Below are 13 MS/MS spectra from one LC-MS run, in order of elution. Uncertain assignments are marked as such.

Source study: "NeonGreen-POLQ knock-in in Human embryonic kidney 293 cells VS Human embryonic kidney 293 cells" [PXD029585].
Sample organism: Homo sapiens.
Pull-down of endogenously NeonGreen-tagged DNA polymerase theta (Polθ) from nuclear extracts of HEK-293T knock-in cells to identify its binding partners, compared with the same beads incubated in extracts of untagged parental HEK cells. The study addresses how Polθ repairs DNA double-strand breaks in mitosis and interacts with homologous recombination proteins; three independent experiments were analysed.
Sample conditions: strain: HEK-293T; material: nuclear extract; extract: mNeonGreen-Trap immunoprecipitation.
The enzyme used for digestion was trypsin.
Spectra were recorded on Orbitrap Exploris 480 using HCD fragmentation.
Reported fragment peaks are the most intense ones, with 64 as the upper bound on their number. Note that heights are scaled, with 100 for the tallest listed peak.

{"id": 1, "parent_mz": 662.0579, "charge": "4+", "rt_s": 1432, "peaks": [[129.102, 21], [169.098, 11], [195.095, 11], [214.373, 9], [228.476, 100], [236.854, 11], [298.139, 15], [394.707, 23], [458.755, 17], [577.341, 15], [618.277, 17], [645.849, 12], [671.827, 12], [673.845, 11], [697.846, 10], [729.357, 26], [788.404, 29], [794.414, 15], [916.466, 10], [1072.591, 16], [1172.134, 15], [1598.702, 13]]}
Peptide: KSEDGTPAEDGTPAATGGSQPPSM[Oxidation]GRK
Assignment confidence: 0.60
Runners-up: none in contention
Precursor neutral mass: 2644.202 Da
Matched peaks: {"788.404": "y7", "394.707": "y7++", "916.466": "y8", "729.357": "y15++", "618.277": "b6", "129.102": "y1-H2O", "671.827": "y14-H2O++", "298.139": "int. PAE"}

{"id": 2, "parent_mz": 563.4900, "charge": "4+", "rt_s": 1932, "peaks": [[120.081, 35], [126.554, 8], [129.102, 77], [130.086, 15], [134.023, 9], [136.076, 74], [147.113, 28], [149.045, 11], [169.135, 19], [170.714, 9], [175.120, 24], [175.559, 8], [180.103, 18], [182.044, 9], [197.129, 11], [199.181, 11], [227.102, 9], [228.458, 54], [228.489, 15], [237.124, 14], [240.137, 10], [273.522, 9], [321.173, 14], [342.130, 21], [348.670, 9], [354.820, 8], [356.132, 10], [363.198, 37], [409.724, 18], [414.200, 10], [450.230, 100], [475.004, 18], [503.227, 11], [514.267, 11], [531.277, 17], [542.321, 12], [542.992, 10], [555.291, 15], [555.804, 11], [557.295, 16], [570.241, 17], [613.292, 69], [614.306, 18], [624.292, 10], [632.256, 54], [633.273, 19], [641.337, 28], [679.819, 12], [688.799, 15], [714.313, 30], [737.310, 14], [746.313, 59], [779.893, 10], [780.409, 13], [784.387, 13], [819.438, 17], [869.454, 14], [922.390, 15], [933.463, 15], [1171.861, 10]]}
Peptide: LM[Oxidation]DHGQSHPEDIDM[Oxidation]YSTRS
Assignment confidence: 0.90
Runners-up: none in contention
Chemical formula: C91H139N27O36S2 | Cleavages seen: 7 of 18 | Precursor neutral mass: 2249.931 Da
Matched peaks: {"363.198": "y3", "450.230": "y4", "613.292": "y5", "922.390": "b8", "632.256": "b11++", "688.799": "b12++", "746.313": "b13++", "197.129": "b2-CH4SO", "737.310": "b13-H2O++", "342.130": "int. PED", "570.241": "int. PEDID", "136.076": "immonium Y"}

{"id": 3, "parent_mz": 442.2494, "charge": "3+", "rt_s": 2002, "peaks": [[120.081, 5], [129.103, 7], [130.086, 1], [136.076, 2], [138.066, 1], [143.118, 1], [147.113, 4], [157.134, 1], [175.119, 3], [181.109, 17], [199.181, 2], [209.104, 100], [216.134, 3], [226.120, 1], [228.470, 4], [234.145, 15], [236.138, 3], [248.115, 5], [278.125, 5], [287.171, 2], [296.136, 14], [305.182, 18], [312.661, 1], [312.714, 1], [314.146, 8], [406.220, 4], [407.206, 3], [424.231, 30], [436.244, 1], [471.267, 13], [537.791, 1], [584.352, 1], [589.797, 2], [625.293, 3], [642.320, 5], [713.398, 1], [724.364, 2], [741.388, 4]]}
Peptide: QERVEVLPQAR
Assignment confidence: 0.90
Runners-up: none in contention
Chemical formula: C56H97N19O18 | Cleavages seen: 4 of 10 | Precursor neutral mass: 1323.726 Da
Matched peaks: {"175.119": "y1", "471.267": "y4", "236.138": "y4++", "584.352": "y5", "642.320": "b5", "741.388": "b6", "625.293": "b5-NH3", "312.661": "b5-H2O++", "724.364": "b6-NH3", "713.398": "a6", "436.244": "precursor-H2O+++"}

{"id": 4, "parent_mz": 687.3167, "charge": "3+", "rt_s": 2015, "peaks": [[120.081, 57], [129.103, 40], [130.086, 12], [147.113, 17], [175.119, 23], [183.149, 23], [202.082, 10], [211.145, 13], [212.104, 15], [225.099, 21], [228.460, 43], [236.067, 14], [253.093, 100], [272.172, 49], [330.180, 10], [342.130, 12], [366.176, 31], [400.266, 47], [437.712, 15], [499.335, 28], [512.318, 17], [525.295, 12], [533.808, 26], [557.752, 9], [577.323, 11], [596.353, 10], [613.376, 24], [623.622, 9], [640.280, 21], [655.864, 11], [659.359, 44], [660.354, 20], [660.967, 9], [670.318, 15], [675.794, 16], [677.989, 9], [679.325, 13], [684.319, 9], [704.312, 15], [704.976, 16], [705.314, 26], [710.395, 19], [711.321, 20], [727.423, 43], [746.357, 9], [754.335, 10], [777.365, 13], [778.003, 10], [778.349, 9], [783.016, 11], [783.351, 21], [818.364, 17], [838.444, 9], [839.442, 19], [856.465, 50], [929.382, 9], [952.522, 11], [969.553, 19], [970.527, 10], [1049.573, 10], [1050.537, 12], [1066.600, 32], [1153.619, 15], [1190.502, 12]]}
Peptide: LRLEM[Oxidation]PNEDQNENNEAK
Assignment confidence: 0.90
Runners-up: none in contention
Chemical formula: C82H134N26O34S | Cleavages seen: 5 of 16 | Precursor neutral mass: 2058.928 Da
Matched peaks: {"147.113": "y1", "818.364": "y7", "1190.502": "y10", "512.318": "b4", "659.359": "b5", "330.180": "b5++", "129.103": "y1-H2O", "130.086": "y1-NH3"}

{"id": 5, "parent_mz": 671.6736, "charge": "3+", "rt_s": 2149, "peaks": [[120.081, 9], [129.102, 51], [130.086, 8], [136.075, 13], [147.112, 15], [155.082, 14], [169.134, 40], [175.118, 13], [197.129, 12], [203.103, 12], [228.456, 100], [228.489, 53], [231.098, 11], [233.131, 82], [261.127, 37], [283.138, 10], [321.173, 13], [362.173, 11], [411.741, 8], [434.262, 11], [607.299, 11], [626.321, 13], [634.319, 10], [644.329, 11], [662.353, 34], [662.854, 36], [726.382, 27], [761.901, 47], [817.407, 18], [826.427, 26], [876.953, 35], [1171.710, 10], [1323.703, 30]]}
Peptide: M[Oxidation]LTEAGAPELQRHELSSK
Assignment confidence: 0.90
Runners-up: none in contention
Chemical formula: C84H141N25O30S | Cleavages seen: 8 of 17 | Precursor neutral mass: 2011.999 Da
Matched peaks: {"147.112": "y1", "321.173": "y3", "434.262": "y4", "1323.703": "y11", "662.353": "y11++", "726.382": "y13++", "761.901": "y14++", "826.427": "y15++", "876.953": "y16++", "261.127": "b2", "362.173": "b3", "129.102": "y1-H2O", "130.086": "y1-NH3", "817.407": "y15-H2O++", "197.129": "b2-CH4SO", "233.131": "a2", "203.103": "int. TE-CO", "231.098": "int. TE", "662.854": "y11++ M+1"}

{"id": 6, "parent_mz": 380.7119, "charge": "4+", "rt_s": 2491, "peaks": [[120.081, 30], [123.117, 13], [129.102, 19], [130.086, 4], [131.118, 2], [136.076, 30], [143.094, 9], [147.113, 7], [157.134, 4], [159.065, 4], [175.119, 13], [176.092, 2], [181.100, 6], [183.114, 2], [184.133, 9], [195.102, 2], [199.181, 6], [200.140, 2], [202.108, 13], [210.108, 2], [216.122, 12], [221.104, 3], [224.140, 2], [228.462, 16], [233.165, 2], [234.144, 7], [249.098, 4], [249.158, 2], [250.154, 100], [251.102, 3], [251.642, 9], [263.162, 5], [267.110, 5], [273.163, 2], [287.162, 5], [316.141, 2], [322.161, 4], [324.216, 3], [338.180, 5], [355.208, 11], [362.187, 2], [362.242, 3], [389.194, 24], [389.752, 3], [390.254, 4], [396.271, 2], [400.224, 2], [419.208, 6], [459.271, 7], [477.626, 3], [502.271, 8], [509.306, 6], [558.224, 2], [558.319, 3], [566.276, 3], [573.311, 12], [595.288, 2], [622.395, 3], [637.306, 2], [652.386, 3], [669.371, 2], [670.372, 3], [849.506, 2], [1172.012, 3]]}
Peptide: LYQHEINLFKSK
Assignment confidence: 0.99
Runners-up: none in contention
Chemical formula: C71H110N18O19 | Cleavages seen: 7 of 11 | Precursor neutral mass: 1518.818 Da
Matched peaks: {"147.113": "y1", "234.144": "y2", "362.242": "y3", "509.306": "y4", "622.395": "y5", "849.506": "y7", "558.319": "y9++", "129.102": "y1-H2O", "130.086": "y1-NH3", "249.158": "a2", "120.081": "immonium F", "136.076": "immonium Y"}

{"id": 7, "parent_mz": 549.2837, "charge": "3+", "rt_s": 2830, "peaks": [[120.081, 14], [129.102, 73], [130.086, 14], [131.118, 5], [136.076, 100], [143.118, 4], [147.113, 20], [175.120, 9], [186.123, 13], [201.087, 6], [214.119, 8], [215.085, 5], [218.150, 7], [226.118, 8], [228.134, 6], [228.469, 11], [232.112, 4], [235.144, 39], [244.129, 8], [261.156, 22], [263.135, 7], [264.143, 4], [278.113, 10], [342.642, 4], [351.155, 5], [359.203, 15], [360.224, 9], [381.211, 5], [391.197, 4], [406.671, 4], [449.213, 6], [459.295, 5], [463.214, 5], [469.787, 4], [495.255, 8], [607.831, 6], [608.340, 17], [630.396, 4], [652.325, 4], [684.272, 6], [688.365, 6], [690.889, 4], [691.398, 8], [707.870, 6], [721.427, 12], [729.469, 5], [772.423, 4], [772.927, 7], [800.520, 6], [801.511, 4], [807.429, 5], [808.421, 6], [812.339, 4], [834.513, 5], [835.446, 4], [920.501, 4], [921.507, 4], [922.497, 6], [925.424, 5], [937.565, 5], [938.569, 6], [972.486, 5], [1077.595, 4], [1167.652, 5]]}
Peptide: CKAEHDQLLLNYAK
Assignment confidence: 0.99
Runners-up: none in contention
Chemical formula: C72H116N20O22S | Cleavages seen: 11 of 13 | Precursor neutral mass: 1644.829 Da
Matched peaks: {"147.113": "y1", "218.150": "y2", "381.211": "y3", "495.255": "y4", "608.340": "y5", "721.427": "y6", "834.513": "y7", "1077.595": "y9", "607.831": "y10++", "707.870": "y12++", "232.112": "b2", "684.272": "b6", "342.642": "b6++", "812.339": "b7", "406.671": "b7++", "925.424": "b8", "463.214": "b8++", "129.102": "y1-H2O", "130.086": "y1-NH3", "215.085": "b2-NH3", "391.197": "int. LNY", "136.076": "immonium Y"}

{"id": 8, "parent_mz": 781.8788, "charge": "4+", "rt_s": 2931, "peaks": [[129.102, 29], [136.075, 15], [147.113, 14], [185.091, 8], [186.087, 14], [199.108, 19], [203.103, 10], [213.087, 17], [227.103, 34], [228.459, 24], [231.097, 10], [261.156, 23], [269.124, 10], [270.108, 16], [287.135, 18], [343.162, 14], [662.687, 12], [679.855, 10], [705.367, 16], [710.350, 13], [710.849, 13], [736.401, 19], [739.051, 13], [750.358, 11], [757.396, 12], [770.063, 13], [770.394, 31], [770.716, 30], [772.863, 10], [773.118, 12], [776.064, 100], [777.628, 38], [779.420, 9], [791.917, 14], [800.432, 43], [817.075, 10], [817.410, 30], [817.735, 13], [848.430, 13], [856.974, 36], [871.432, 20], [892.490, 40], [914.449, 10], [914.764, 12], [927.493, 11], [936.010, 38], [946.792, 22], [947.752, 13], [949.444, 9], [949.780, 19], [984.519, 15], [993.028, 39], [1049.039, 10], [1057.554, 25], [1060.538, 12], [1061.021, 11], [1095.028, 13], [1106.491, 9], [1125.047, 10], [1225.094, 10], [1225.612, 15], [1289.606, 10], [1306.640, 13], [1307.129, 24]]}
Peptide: QGTPEYSLETSAGREAVLSNQRPGYGDNK
Assignment confidence: 0.90
Runners-up: none in contention
Chemical formula: C131H206N40O49 | Cleavages seen: 10 of 28 | Precursor neutral mass: 3123.486 Da
Matched peaks: {"147.113": "y1", "261.156": "y2", "1060.538": "y20++", "1125.047": "y21++", "750.358": "y21+++", "1225.094": "y23++", "817.075": "y23+++", "1306.640": "y24++", "871.432": "y24+++", "914.449": "y25+++", "946.792": "y26+++", "710.350": "y26++++", "186.087": "b2", "287.135": "b3", "1106.491": "b10", "129.102": "y1-H2O", "269.124": "b3-H2O", "270.108": "b3-NH3", "777.628": "precursor-NH3++++", "136.075": "immonium Y"}

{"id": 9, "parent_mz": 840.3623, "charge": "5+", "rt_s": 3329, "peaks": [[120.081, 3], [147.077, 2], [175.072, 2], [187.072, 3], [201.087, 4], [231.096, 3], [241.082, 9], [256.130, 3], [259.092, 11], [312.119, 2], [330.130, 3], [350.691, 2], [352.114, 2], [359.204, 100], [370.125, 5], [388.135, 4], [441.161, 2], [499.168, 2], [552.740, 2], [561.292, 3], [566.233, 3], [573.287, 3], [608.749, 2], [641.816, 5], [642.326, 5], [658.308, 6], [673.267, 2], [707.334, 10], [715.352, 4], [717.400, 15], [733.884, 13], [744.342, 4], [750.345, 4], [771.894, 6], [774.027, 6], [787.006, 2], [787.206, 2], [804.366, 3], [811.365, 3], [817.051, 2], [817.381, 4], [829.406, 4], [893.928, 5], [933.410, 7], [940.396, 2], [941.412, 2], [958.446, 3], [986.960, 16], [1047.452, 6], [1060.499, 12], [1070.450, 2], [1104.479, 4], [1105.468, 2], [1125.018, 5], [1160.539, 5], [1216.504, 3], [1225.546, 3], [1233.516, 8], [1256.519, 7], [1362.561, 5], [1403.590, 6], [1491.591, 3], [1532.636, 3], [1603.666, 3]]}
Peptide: SSVMRENENGEEEEEEAEFGEEDLFHQQGDPRTTSR
Assignment confidence: 0.99
Runners-up: none in contention
Chemical formula: C170H257N51O72S | Cleavages seen: 20 of 35 | Precursor neutral mass: 4196.775 Da
Matched peaks: {"717.400": "y6", "359.204": "y6++", "573.287": "y10++", "641.816": "y11++", "715.352": "y12++", "771.894": "y13++", "829.406": "y14++", "893.928": "y15++", "958.446": "y16++", "986.960": "y17++", "658.308": "y17+++", "1060.499": "y18++", "707.334": "y18+++", "1125.018": "y19++", "750.345": "y19+++", "1160.539": "y20++", "774.027": "y20+++", "175.072": "b2", "804.366": "b7", "933.410": "b8", "1047.452": "b9", "1104.479": "b10", "552.740": "b10++", "1233.516": "b11", "1362.561": "b12", "1491.591": "b13", "350.691": "y6-NH3++", "256.130": "b3-H2O", "608.749": "b11-NH3++", "673.267": "b12-NH3++", "147.077": "a2", "187.072": "int. GE", "201.087": "int. EA", "231.096": "int. EE-CO", "241.082": "int. EE-H2O", "259.092": "int. EE", "312.119": "int. EEA-H2O", "330.130": "int. EEA", "370.125": "int. EEE-H2O", "388.135": "int. EEE", "120.081": "immonium F"}

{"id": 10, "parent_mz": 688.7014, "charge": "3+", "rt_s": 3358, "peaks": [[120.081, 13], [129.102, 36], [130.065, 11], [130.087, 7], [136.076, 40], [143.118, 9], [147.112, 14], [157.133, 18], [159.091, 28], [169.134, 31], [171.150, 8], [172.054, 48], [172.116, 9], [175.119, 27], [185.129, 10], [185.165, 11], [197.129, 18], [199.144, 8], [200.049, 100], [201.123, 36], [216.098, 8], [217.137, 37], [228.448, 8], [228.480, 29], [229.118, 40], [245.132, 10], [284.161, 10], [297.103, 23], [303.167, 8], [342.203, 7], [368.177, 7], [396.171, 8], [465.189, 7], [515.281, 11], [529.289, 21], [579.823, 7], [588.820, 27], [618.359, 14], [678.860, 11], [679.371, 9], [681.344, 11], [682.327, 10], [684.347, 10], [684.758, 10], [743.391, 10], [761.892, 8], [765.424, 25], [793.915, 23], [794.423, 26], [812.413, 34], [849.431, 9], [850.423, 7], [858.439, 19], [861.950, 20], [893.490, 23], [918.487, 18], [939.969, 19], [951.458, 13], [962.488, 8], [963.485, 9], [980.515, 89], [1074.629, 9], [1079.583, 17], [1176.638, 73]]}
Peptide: VELVTGEEGEKVLYSQGVK
Assignment confidence: 0.90
Runners-up: none in contention
Chemical formula: C91H150N22O32 | Cleavages seen: 5 of 18 | Precursor neutral mass: 2063.082 Da
Matched peaks: {"147.112": "y1", "761.892": "y14++", "812.413": "y15++", "861.950": "y16++", "918.487": "y17++", "229.118": "b2", "342.203": "b3", "129.102": "y1-H2O", "130.087": "y1-NH3", "201.123": "a2", "136.076": "immonium Y"}

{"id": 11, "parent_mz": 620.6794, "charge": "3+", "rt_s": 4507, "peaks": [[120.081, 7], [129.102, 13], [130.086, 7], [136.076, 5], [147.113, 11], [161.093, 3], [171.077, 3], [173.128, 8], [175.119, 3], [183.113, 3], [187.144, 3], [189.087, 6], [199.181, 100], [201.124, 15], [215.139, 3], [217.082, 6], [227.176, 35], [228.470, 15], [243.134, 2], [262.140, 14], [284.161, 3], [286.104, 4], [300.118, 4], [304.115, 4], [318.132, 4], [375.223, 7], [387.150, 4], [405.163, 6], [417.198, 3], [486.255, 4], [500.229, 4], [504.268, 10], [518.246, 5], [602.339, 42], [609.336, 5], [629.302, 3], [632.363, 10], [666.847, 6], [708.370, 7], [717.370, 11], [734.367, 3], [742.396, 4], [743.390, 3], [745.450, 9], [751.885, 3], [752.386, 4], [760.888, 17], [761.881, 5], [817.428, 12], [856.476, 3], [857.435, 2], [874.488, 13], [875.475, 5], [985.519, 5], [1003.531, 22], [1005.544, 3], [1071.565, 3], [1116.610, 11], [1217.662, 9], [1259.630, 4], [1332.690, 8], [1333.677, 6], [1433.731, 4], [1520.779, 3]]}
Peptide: LILSTDTLEELKEIDK
Assignment confidence: 0.99
Runners-up: none in contention
Chemical formula: C82H142N18O30 | Cleavages seen: 14 of 15 | Precursor neutral mass: 1859.016 Da
Matched peaks: {"147.113": "y1", "262.140": "y2", "375.223": "y3", "504.268": "y4", "632.363": "y5", "745.450": "y6", "874.488": "y7", "1003.531": "y8", "1116.610": "y9", "1217.662": "y10", "609.336": "y10++", "1332.690": "y11", "666.847": "y11++", "1433.731": "y12", "717.370": "y12++", "1520.779": "y13", "760.888": "y13++", "817.428": "y14++", "227.176": "b2", "129.102": "y1-H2O", "130.086": "y1-NH3", "486.255": "y4-H2O", "856.476": "y7-H2O", "985.519": "y8-H2O", "708.370": "y12-H2O++", "751.885": "y13-H2O++", "199.181": "a2", "161.093": "int. ST-CO", "171.077": "int. ST-H2O", "173.128": "int. LS-CO", "183.113": "int. LS-H2O", "187.144": "int. TL-CO", "189.087": "int. ST", "201.124": "int. LS", "215.139": "int. TL", "217.082": "int. TD", "243.134": "int. LE", "286.104": "int. STD-H2O", "300.118": "int. TDT-H2O", "304.115": "int. STD", "318.132": "int. TDT", "405.163": "int. STDT", "417.198": "int. LSTD", "752.386": "y13-H2O++ M+1"}

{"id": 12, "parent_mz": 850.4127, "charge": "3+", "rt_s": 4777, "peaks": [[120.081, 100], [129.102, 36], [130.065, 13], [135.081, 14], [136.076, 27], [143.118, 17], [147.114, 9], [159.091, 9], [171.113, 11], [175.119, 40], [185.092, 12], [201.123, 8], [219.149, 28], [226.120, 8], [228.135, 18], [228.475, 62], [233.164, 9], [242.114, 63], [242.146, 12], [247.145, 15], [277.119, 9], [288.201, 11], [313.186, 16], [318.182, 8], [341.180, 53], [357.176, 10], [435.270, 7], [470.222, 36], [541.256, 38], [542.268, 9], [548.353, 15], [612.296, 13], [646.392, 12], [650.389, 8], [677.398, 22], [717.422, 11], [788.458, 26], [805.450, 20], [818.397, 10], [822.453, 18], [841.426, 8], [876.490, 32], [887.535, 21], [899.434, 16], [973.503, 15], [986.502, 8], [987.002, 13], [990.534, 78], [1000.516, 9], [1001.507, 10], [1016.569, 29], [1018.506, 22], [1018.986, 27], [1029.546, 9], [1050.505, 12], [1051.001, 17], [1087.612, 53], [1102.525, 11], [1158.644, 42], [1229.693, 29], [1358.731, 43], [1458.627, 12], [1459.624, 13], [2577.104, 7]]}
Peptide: VFETEHGVCQLCNVNAQELFLR
Assignment confidence: 0.90
Runners-up: none in contention
Chemical formula: C111H173N31O34S2 | Cleavages seen: 10 of 21 | Precursor neutral mass: 2548.216 Da
Matched peaks: {"175.119": "y1", "288.201": "y2", "435.270": "y3", "548.353": "y4", "677.398": "y5", "805.450": "y6", "876.490": "y7", "990.534": "y8", "247.145": "b2", "899.434": "b8", "973.503": "y8-NH3", "219.149": "a2", "120.081": "immonium F"}

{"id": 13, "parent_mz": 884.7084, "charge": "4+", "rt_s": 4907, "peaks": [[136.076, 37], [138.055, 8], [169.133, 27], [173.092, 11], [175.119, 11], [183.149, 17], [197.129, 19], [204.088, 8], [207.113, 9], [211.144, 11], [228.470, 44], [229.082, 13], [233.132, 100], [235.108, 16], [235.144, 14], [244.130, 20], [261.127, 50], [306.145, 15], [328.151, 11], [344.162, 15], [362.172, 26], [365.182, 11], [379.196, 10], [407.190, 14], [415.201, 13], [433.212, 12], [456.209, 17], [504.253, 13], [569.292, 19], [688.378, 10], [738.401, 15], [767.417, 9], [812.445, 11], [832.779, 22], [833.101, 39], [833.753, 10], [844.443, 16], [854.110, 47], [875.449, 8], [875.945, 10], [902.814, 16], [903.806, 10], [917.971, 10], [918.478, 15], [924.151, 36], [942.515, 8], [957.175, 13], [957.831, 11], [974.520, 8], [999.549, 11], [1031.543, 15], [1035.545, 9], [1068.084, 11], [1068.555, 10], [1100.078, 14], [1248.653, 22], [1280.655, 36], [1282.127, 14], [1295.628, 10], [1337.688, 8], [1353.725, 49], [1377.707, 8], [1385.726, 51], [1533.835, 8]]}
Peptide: M[Oxidation]ITAAYVPLPTYHNLFPDSM[Oxidation]TATQLLVPSRR
Assignment confidence: 0.90
Runners-up: none in contention
Chemical formula: C159H251N41O46S2 | Cleavages seen: 14 of 30 | Precursor neutral mass: 3534.804 Da
Matched peaks: {"175.119": "y1", "738.401": "y13++", "844.443": "y15++", "917.971": "y16++", "974.520": "y17++", "1031.543": "y18++", "1100.078": "y19++", "1280.655": "y22++", "854.110": "y22+++", "1385.726": "y24++", "924.151": "y24+++", "957.175": "y25+++", "261.127": "b2", "362.172": "b3", "433.212": "b4", "504.253": "b5", "1337.688": "b12", "812.445": "y15-CH4SO++", "942.515": "y17-CH4SO++", "999.549": "y18-CH4SO++", "1248.653": "y22-CH4SO++", "1353.725": "y24-CH4SO++", "197.129": "b2-CH4SO", "344.162": "b3-H2O", "415.201": "b4-H2O", "233.132": "a2", "173.092": "int. TA", "183.149": "int. PL-CO", "207.113": "int. AY-CO", "211.144": "int. PL", "235.108": "int. AY", "244.130": "int. TAA", "306.145": "int. AAY", "407.190": "int. TAAY", "136.076": "immonium Y", "918.478": "y16++ M+1"}